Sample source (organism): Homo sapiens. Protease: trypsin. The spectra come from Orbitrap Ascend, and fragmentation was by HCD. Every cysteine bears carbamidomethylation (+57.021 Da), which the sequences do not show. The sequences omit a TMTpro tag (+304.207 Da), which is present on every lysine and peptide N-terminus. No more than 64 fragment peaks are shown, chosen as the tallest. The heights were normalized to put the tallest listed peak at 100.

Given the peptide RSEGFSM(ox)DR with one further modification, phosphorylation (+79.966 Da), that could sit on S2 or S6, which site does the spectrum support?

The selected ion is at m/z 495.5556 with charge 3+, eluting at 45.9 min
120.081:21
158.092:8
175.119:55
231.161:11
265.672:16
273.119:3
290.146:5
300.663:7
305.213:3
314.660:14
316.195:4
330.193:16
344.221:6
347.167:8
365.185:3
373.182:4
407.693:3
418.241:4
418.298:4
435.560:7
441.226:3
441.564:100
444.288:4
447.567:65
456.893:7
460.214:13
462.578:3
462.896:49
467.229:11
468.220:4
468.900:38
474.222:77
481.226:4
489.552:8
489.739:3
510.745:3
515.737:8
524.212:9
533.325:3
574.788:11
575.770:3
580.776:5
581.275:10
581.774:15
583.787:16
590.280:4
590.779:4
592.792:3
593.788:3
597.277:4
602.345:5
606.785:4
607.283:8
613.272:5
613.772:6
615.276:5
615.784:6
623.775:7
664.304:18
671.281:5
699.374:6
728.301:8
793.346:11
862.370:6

b2^2+ at 314.660, y4 at 524.212 and y6 at 728.301: consistent with S2, not with S6. Modified at S2: RS(ph)EGFSM(ox)DR.

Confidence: almost certain
Fragment matches: {"474.222": "precursor-64^3+", "175.119": "y1", "462.896": "precursor-98^3+", "120.081": "immonium F", "664.304": "y6-64", "265.672": "b2-98^2+", "330.193": "b3-98^2+", "314.660": "b2^2+", "460.214": "y4-64", "231.161": "b1^2+", "793.346": "y7-64", "524.212": "y4", "607.283": "y5-64", "158.092": "y1-17", "489.552": "precursor-18^3+", "728.301": "y6", "515.737": "b6-18^2+", "290.146": "y2", "671.281": "y5", "606.785": "b8-98^2+", "373.182": "y3-64", "481.226": "b5^2+", "305.213": "cleaved tag", "407.693": "b4^2+", "273.119": "y2-17"}